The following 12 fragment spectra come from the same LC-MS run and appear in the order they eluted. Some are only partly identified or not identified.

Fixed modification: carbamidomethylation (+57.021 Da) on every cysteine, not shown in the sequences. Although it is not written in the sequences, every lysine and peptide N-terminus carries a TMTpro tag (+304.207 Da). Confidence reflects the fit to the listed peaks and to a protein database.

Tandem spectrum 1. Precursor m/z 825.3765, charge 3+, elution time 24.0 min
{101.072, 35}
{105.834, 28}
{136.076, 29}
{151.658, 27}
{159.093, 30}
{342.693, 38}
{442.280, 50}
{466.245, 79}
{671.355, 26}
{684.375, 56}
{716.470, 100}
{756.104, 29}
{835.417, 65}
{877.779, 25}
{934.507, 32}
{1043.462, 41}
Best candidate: HQGGWTDGGSGSGGGYQDGAYR
Match probability: 60%
Neutral mass: 2473.108 Da
Interpreted peaks:
101.072,imm(Q)
136.076,imm(Y)
159.093,imm(W)
342.693,b4^2
442.280,b1
466.245,y4
684.375,b4
1043.462,y10

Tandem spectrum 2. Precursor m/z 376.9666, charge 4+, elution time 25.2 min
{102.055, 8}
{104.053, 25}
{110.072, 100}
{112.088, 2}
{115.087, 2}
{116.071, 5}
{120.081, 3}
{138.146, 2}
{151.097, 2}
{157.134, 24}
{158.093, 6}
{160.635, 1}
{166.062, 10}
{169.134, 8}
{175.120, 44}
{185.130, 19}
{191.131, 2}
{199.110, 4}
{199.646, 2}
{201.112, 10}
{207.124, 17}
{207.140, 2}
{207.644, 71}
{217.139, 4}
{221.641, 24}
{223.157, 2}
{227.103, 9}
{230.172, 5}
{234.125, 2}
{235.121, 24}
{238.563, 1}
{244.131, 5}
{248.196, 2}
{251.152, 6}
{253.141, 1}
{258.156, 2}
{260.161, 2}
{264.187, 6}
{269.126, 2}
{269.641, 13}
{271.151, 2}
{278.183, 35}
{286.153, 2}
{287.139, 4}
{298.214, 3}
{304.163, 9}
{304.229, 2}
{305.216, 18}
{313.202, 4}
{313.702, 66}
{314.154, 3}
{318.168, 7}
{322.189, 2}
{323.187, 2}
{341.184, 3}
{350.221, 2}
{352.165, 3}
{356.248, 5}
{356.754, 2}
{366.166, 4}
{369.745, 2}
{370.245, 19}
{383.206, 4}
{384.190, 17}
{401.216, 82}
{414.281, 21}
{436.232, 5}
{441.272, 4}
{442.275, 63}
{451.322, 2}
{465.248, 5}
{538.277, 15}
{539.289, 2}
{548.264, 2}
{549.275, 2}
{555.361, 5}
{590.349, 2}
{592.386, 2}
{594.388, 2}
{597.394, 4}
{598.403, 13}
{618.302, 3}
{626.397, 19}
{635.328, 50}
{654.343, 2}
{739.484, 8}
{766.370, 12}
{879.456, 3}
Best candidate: HLALMPHPER
Match probability: 99%
Neutral mass: 1503.837 Da
Interpreted peaks:
102.055,imm(E)
104.053,imm(M)
110.072,imm(H)
112.088,imm(R-NH3)
157.134,internal LA-CO
158.093,y1-NH3
175.120,y1
185.130,internal LA
199.110,internal PE-CO
201.112,y3^2
207.124,internal PH-CO
221.641,b1^2
227.103,internal PE
235.121,internal PH
269.641,y4^2
278.183,b2^2
286.153,y2-H2O
287.139,y2-NH3
298.214,internal LAL
304.163,y2
305.216,cleaved tag
313.702,b3^2
318.168,y5^2
370.245,b4^2
383.206,y3-H2O
384.190,y3-NH3
401.216,y3
414.281,a1
442.275,b1
538.277,y4
555.361,b2
598.403,a3
618.302,y5-NH3
626.397,b3
635.328,y5
739.484,b4
766.370,y6
879.456,y7

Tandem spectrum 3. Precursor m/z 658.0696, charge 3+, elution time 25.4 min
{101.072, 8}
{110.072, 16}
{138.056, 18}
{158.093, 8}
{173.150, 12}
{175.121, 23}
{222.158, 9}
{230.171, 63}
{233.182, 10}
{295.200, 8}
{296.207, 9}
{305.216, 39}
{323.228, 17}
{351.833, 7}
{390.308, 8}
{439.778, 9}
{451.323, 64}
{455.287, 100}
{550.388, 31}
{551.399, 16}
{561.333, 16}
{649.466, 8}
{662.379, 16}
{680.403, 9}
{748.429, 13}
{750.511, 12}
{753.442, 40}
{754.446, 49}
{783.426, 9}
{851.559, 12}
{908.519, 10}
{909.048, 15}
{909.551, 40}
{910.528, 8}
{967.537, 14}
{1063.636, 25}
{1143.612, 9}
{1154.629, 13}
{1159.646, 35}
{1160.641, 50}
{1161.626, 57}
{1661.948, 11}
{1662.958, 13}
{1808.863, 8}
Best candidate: KGDPDTTVVK
Match probability: 99%
Neutral mass: 1971.187 Da
Interpreted peaks:
305.216,cleaved tag
451.323,y1
455.287,b3^2
550.388,y2
561.333,b5^2
649.466,y3
662.379,b7^2
750.511,y4
851.559,y5
909.551,b3
1063.636,y7
1160.641,y8-H2O
1161.626,y8-NH3

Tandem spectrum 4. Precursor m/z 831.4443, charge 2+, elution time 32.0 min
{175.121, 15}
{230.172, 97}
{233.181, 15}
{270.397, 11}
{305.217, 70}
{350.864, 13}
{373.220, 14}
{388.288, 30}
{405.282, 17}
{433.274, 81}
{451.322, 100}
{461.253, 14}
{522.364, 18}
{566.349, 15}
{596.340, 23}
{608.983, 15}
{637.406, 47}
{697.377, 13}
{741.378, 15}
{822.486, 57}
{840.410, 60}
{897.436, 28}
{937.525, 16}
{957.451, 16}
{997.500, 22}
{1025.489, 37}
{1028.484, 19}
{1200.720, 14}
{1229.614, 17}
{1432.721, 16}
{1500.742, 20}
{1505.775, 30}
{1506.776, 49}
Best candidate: QYEDGQWK
Match probability: 99%
Neutral mass: 1660.874 Da
Interpreted peaks:
305.217,cleaved tag
405.282,a1
433.274,b1
451.322,y1
596.340,b2
637.406,y2
697.377,a3
822.486,y4
840.410,b4
897.436,b5
937.525,y5
997.500,a6
1025.489,b6
1229.614,y7

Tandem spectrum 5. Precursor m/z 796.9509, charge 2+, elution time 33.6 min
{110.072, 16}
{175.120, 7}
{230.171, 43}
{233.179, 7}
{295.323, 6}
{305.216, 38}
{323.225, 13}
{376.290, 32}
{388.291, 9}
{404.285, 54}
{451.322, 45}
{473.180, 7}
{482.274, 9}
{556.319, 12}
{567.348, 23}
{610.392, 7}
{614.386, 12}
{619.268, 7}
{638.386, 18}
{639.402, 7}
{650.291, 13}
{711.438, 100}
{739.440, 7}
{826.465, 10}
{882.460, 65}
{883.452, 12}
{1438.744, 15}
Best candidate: VYAEDPYK
Match probability: 99%
Neutral mass: 1591.887 Da
Interpreted peaks:
305.216,cleaved tag
376.290,a1
404.285,b1
451.322,y1
567.348,b2
610.392,a3
614.386,y2
638.386,b3
711.438,y3
826.465,y4
882.460,b5

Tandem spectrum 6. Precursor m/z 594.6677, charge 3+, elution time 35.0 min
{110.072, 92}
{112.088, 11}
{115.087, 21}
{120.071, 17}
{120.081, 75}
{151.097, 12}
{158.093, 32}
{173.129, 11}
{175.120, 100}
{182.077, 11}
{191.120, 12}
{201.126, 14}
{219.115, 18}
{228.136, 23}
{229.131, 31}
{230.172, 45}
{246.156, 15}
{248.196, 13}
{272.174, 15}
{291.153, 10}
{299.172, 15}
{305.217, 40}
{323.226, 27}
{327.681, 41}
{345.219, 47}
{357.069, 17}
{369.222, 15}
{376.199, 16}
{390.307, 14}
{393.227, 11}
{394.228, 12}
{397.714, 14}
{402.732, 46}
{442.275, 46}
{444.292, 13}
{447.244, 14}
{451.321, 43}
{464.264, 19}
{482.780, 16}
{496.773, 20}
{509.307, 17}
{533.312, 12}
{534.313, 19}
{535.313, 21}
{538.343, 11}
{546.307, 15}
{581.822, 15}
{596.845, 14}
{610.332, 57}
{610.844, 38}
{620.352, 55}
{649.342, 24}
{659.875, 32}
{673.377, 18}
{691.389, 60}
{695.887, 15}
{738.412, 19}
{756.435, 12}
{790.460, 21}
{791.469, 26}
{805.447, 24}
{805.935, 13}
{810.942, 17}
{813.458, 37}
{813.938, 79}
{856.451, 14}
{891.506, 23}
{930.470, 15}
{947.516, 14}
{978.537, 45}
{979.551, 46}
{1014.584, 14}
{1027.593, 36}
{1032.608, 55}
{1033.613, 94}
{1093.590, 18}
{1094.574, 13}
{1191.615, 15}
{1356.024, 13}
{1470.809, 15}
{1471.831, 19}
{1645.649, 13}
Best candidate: RLDDSTVAGVAFAR
Match probability: 99%
Neutral mass: 1780.981 Da
Interpreted peaks:
112.088,imm(R-NH3)
120.081,imm(F)
158.093,y1-NH3
175.120,y1
228.136,internal VAG
229.131,y2-NH3
246.156,y2
299.172,internal AGVA
305.217,cleaved tag
345.219,b3^2
376.199,y3-NH3
393.227,y3
402.732,b4^2
447.244,y4-NH3
464.264,y4
496.773,b6^2
546.307,b7^2
581.822,b8^2
610.332,b9^2
620.352,y6
659.875,b10^2
691.389,y7
790.460,y8
891.506,y9
978.537,y10

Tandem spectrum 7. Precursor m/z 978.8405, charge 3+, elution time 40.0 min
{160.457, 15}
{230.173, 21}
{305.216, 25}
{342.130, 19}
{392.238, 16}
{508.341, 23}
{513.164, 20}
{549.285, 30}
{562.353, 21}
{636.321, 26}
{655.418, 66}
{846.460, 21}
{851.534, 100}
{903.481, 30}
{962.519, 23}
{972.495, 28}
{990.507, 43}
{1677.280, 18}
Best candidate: EDSPLGSPGSQPGTPDEQPVFGK
Match probability: 90%
Neutral mass: 2933.500 Da
Interpreted peaks:
305.216,cleaved tag
342.130,internal PDE
508.341,y2
549.285,b2
636.321,b3
655.418,y3
846.460,b5
851.534,y5
903.481,b6
962.519,a7
972.495,b7-H2O
990.507,b7

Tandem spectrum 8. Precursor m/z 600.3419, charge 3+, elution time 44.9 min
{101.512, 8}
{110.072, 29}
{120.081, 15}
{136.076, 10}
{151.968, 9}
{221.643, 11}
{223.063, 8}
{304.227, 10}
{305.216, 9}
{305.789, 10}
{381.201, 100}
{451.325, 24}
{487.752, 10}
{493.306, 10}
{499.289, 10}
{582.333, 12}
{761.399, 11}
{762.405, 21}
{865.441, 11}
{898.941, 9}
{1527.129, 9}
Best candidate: HGFDLLTEMK
Match probability: 90%
Neutral mass: 1798.004 Da
Interpreted peaks:
110.072,imm(H)
120.081,imm(F)
221.643,b1^2
305.216,cleaved tag
381.201,b4^2
451.325,y1
761.399,b4

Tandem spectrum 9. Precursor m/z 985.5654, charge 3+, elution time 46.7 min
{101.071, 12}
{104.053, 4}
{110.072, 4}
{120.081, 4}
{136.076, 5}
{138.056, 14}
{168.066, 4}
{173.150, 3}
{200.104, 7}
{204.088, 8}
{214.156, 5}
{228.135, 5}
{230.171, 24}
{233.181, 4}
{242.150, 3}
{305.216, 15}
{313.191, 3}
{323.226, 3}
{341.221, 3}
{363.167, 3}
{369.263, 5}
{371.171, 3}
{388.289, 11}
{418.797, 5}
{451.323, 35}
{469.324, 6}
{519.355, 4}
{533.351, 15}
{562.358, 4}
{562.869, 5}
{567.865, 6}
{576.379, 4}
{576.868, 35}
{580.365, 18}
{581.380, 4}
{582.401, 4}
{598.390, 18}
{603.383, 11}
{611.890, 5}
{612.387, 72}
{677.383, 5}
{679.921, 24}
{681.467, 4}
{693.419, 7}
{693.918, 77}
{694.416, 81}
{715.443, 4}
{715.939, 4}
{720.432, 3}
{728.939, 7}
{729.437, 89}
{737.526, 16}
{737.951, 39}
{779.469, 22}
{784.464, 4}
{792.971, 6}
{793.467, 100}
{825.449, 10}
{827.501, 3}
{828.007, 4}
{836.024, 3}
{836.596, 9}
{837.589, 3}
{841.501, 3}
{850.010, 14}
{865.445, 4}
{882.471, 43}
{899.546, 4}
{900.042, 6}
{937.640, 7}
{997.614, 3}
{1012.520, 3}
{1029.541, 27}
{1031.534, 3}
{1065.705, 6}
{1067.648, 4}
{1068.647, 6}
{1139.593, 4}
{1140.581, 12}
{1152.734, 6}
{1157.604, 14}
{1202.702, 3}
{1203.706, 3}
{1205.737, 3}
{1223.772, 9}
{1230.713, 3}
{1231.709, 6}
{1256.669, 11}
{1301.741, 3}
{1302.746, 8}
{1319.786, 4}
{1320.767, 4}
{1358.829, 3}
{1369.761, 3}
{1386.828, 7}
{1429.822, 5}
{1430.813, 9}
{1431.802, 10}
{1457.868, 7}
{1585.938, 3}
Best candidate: KVTQSAYAQIVQFGMNEK
Match probability: 99%
Neutral mass: 2953.674 Da
Interpreted peaks:
101.071,imm(Q)
104.053,imm(M)
120.081,imm(F)
136.076,imm(Y)
200.104,internal AQ
214.156,internal QI-CO
228.135,internal VQ
242.150,internal QI
305.216,cleaved tag
313.191,internal AQI
341.221,internal QIV
363.167,internal YAQ
369.263,b1^2
418.797,b2^2
451.323,y1
469.324,b3^2
533.351,b4^2
562.358,y2-H2O
567.865,b5-H2O^2
576.868,b5^2
580.365,y2
603.383,b6-H2O^2
612.387,b6^2
677.383,y3-NH3
693.918,b7^2
694.416,y3
720.432,b8-H2O^2
729.437,b8^2
737.526,b1
784.464,b9-H2O^2
793.467,b9^2
825.449,y4
836.596,b2
841.501,b10-NH3^2
850.010,b10^2
865.445,y5-NH3
882.471,y5
899.546,b11^2
900.042,b11^2+i
937.640,b3
1012.520,y6-NH3
1029.541,y6
1065.705,b4
1139.593,y7-H2O
1140.581,y7-NH3
1152.734,b5
1157.604,y7
1223.772,b6
1256.669,y8
1358.829,a7
1369.761,y9
1386.828,b7
1457.868,b8
1585.938,b9

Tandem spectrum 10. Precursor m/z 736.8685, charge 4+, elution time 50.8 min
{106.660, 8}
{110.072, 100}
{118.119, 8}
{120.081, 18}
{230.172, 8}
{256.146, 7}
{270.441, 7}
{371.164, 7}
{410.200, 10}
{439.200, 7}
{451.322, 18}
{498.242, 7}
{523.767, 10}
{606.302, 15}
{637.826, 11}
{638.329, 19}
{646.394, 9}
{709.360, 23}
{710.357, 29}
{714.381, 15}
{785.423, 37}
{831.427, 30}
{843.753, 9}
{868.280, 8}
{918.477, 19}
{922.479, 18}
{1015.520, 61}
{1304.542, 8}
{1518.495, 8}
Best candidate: DFFAHPWVDLEHMPSGESLAQAR
Match probability: 90%
Neutral mass: 2943.445 Da
Interpreted peaks:
110.072,imm(H)
120.081,imm(F)
710.357,b9^2
714.381,b3
785.423,b4
831.427,y8
918.477,y9
922.479,b5
1015.520,y10

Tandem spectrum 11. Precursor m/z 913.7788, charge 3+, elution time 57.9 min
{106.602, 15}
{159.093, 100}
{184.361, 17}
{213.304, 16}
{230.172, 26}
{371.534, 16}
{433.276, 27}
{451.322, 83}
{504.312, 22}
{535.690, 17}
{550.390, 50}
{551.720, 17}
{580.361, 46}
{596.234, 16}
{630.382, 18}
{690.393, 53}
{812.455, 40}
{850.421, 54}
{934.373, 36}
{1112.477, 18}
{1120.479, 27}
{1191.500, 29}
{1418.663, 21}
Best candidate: QAWCWQDEWYGLTMEK
Match probability: 90%
Neutral mass: 2738.315 Da
Interpreted peaks:
159.093,imm(W)
433.276,b1
451.322,y1
504.312,b2
580.361,y2
690.393,b3
812.455,y4
850.421,b4

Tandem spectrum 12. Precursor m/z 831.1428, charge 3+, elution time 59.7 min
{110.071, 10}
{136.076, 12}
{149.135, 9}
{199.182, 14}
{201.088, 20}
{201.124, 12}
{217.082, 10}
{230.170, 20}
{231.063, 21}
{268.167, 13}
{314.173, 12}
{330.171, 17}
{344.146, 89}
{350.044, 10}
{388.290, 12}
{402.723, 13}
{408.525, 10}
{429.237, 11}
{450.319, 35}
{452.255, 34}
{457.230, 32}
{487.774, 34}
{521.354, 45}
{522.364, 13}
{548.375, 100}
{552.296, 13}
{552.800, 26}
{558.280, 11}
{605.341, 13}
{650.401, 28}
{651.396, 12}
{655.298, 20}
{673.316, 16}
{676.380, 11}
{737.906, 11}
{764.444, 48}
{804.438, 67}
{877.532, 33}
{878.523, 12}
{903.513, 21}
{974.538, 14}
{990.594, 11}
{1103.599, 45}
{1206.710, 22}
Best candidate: WNAQVAEIAEELATLPK
Match probability: 90%
Neutral mass: 2490.407 Da
Interpreted peaks:
314.173,internal AEI
548.375,y2
605.341,b2
676.380,b3
804.438,b4
903.513,b5
974.538,b6
1103.599,b7

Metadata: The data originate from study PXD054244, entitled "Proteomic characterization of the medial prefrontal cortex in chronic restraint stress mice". Taxonomy: Mus musculus. Sample details: material: medial prefrontal cortex. The protein sample was treated with trypsin for digestion. MS/MS acquired on Orbitrap Fusion Lumos.